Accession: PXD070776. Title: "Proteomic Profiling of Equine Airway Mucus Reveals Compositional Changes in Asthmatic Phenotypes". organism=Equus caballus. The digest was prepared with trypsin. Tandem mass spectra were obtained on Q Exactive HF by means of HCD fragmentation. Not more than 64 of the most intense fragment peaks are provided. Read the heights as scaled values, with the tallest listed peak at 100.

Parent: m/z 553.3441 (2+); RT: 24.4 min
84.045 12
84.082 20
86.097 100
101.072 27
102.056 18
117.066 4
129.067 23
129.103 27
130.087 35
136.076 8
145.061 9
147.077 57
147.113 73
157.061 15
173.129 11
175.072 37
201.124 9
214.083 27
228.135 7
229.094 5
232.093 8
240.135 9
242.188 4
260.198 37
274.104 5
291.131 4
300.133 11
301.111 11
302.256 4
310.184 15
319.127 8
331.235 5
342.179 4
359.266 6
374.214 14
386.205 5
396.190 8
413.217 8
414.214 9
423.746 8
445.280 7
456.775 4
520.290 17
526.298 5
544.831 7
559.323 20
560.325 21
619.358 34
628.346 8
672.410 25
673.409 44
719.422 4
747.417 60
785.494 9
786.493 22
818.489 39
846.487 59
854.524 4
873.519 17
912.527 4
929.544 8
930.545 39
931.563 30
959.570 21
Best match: RYSLVQVIK
Confidence in the match: 99%
Elemental formula: C51H88N14O13
Protein: Fetuin B (FETUB, F6RRV1)
Protein positions: 188-196
Residues whose order the peaks leave open: R1-L4
Peak labels:
84.045  immonium Q-NH3
84.082  immonium K-NH3
86.097  immonium L/I
101.072  immonium Q
129.103  y_1-H2O
130.087  y_1-NH3
136.076  immonium Y
147.113  y_1
173.129  SL-CO internal
201.124  SL internal
228.135  VQ internal
242.188  y_2-H2O
260.198  y_2
310.184  b_5^2
359.266  y_3
374.214  b_6^2
423.746  b_7^2
520.290  b_4
544.831  prec-NH3^2
619.358  b_5
719.422  a_6
747.417  b_6
818.489  a_7
846.487  b_7
931.563  y_8-H2O
959.570  b_8
Probably co-isolated: SSGSLLNNAIK (2+, m/z 552.31): b_2 175.072, b_3 232.093, b_4 319.127, y_3 331.235, y_4 445.280, y_5 559.323, y_6 672.410, y_7 785.494, y_9 929.544